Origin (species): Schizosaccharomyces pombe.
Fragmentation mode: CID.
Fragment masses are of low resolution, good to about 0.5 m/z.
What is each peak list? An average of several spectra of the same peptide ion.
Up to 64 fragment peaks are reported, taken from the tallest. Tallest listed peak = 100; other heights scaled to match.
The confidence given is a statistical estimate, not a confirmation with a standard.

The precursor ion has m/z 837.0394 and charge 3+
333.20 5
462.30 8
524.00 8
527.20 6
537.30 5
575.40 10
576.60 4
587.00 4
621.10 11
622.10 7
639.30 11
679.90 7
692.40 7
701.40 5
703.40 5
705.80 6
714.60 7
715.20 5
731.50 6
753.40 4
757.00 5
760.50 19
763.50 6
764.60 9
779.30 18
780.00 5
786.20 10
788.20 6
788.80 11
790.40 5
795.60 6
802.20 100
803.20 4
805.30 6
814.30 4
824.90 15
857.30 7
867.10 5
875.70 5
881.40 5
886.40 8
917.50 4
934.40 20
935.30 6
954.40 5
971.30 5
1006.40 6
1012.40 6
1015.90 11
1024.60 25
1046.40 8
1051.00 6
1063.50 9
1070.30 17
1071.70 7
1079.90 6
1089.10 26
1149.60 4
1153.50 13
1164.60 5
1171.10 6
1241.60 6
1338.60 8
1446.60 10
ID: QEM(+15.99)AYFANVTSSTESSGQLEEGK
Conf.: very strong
Other possibilities: n/a
Modified residues: oxidation on M3 | Chemical formula: C104H161N27O43S | Protein: Dihydrofolate reductase (dfr1, P36591) | Species: Schizosaccharomyces pombe
Fragment annotation:
ion	m/z
y3	333.20
y4	462.30
y5	575.40
y6	703.40
y7	760.50
y9	934.40
y10	1063.50
y11	1164.60
y13	1338.60
b5	639.30
b6	786.20
b7	857.30
b8	971.30
b9	1070.30
b13	1446.60
b14^2	788.80
b19^2	1024.60
b20^2	1089.10
y9-17	917.50
y10-17	1046.40
b8-17	954.40
b14-18^2	779.30
b5-18 or b11-18^2	621.10
b19-18^2 or b19-17^2	1015.90
b21^2 or b10-18	1153.50
y5 isotope	576.60
y9 isotope	935.30